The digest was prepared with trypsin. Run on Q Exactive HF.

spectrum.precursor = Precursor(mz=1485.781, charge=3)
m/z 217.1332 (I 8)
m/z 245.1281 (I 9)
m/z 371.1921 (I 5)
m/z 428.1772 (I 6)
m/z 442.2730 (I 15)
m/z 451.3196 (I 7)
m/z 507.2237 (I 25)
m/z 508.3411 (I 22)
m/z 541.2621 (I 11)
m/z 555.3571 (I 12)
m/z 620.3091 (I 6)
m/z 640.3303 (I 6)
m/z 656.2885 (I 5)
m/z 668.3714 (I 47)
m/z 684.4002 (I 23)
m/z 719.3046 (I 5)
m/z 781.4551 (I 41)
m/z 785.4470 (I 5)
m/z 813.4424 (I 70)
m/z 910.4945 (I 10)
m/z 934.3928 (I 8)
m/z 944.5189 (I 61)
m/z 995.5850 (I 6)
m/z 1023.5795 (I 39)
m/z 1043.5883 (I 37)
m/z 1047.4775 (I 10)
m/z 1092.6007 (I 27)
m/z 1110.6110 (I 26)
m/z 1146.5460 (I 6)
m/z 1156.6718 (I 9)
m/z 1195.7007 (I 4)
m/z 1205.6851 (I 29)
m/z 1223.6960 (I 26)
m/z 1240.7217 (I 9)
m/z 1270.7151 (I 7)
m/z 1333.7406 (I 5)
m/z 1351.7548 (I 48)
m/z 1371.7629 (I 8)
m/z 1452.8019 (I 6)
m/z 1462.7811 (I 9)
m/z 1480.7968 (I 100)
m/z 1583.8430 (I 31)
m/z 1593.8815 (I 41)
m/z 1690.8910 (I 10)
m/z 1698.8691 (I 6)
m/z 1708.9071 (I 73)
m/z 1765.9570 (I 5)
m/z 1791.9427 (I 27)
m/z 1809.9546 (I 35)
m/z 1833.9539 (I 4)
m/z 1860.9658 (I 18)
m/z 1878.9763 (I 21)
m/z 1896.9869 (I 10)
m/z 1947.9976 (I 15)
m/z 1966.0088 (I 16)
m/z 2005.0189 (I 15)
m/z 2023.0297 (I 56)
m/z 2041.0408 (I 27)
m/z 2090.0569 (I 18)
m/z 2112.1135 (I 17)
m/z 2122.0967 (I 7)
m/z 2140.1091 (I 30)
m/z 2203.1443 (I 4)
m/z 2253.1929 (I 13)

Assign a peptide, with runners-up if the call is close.
[TMTpro]-HLEEPLSLQELDTSSGVLLPFFDPDTNIVYLC[Carbamidomethyl]GK[TMTpro]
ID confidence: 0.99

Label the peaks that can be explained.
451.3196 is y1; 508.3411 is y2; 668.3714 is y3; 781.4551 is y4; 944.5189 is y5; 1043.5883 is y6; 1156.6718 is y7; 1270.7151 is y8; 1371.7629 is y9; 1583.8430 is y11; 1698.8691 is y12; 2090.0569 is y15; 2203.1443 is y16; 442.2730 is b1; 555.3571 is b2; 684.4002 is b3; 813.4424 is b4; 910.4945 is b5; 1023.5795 is b6; 1110.6110 is b7; 1223.6960 is b8; 1351.7548 is b9; 1480.7968 is b10; 1593.8815 is b11; 1708.9071 is b12; 1809.9546 is b13; 1896.9869 is b14; 2041.0408 is b16; 2140.1091 is b17; 2253.1929 is b18; 1092.6007 is b7-H2O; 1205.6851 is b8-H2O; 1333.7406 is b9-H2O; 1462.7811 is b10-H2O; 1690.8910 is b12-H2O; 1791.9427 is b13-H2O; 1878.9763 is b14-H2O; 1966.0088 is b15-H2O; 2023.0297 is b16-H2O; 2122.0967 is b17-H2O; 785.4470 is a4; 995.5850 is a6; 1195.7007 is a8; 1452.8019 is a10; 2112.1135 is a17; 217.1332 is internal-PF-CO; 245.1281 is internal-PF; 371.1921 is internal-LQE; 428.1772 is internal-PDTN; 507.2237 is internal-PFFD; 541.2621 is internal-PDTNI; 640.3303 is internal-PDTNIV; 719.3046 is internal-PFFDPD